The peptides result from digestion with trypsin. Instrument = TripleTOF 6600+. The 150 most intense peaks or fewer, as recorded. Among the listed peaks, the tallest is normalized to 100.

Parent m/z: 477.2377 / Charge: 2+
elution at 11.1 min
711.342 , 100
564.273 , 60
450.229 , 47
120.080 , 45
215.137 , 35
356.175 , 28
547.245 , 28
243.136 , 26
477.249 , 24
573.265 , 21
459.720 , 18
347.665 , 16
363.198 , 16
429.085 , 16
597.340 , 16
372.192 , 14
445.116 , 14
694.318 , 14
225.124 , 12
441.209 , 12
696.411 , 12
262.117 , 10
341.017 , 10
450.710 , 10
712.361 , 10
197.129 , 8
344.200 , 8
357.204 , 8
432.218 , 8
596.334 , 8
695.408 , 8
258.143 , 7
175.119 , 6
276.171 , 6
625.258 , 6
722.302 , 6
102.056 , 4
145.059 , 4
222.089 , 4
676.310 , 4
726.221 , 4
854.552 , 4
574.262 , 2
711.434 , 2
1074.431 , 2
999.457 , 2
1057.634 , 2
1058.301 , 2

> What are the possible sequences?
ELFNSSTR
Conf.: 99%

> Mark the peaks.
175.119,y1
276.171,y2
363.198,y3
450.229,y4
564.273,y5
711.342,y6
356.175,y6++
243.136,b2
432.218,y4-H2O
547.245,y5-NH3
694.318,y6-NH3
347.665,y6-NH3++
225.124,b2-H2O
372.192,b3-H2O
573.265,b5-H2O
102.056,a1
215.137,a2
262.117,internal-FN
120.080,imm(F)